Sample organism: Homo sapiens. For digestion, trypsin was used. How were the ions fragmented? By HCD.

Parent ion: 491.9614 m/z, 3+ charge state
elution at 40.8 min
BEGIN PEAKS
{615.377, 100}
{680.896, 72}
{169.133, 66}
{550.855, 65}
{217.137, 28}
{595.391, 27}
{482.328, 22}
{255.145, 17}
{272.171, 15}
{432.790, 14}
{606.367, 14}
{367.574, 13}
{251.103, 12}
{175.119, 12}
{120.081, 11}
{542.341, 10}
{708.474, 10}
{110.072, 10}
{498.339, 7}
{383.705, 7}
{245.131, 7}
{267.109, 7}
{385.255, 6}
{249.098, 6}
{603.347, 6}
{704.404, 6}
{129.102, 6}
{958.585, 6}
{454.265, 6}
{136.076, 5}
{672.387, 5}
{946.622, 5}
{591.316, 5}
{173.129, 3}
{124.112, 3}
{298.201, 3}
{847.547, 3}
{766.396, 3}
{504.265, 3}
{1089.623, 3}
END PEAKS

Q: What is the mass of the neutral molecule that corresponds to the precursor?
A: In daltons, 1472.862, from (m/z − 1.00728) × 3.

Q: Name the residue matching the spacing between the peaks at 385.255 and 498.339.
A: A difference of 113.084 is observed; it matches leucine or isoleucine (L/I), residue mass 113.084.

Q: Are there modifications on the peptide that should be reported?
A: None.

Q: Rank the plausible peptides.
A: LMEHVRLPLLPR
Confidence: firm
Other candidates: none found

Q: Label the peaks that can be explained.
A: immonium H at 110.072 | y1 at 175.119 | a2 at 217.137 | b2 at 245.131 | int EH-H2O at 249.098 | y2-NH3 at 255.145 | int EH at 267.109 | y2 at 272.171 | y5(2+) at 298.201 | y9(3+) at 367.574 | b6(2+) at 383.705 | y3 at 385.255 | y7(2+) at 432.790 | y11(3+) at 454.265 | y8(2+) at 482.328 | y4 at 498.339 | y9-NH3(2+) at 542.341 | y9(2+) at 550.855 | y5 at 595.391 | y10-H2O(2+) at 606.367 | y10(2+) at 615.377 | y11-NH3(2+) at 672.387 | y11(2+) at 680.896 | y6 at 708.474 | b6 at 766.396 | y7-NH3 at 847.547 | y8-NH3 at 946.622 | b9 at 1089.623